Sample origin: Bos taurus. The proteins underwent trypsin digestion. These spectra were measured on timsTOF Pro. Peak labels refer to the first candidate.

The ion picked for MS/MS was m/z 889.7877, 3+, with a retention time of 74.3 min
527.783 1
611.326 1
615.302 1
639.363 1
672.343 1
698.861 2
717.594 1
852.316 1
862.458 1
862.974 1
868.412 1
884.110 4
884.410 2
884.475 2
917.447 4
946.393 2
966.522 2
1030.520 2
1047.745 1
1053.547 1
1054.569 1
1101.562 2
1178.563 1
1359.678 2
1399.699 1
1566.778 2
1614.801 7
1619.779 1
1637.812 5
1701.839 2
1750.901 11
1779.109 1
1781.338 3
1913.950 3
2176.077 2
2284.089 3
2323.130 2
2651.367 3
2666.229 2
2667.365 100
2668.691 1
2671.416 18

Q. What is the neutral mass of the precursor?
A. It is 2666.341 Da, since (m/z − 1.00728) × 3 gives that value.

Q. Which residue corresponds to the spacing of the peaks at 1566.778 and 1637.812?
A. Gap: 71.034 | Match: alanine (A) | Residue mass: 71.037

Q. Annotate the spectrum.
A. 639.363 [y5]; 917.447 [y7]; 1030.520 [y8]; 1101.562 [y9]; 1359.678 [y12]; 1614.801 [y15]; 1701.839 [y16]; 2284.089 [y21]; 966.522 [b9]; 1053.547 [b10]; 611.326 [b12++]; 1566.778 [b16]; 1637.812 [b17]; 1750.901 [b18]; 1913.950 [b19]; 2176.077 [b21]; 2323.130 [b22]; 1619.779 [b17-H2O]; 884.110 [prec-NH3+++]

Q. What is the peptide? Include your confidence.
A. ALKAPQDELSPASSGNAIYDFFIGR
How sure: almost certain, 99%

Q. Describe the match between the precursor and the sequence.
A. Theory gives m/z 889.7853; the error is then +2.7 ppm.

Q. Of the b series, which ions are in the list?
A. b9, b10, b12, b16, b17, b18, b19, b21 and b22.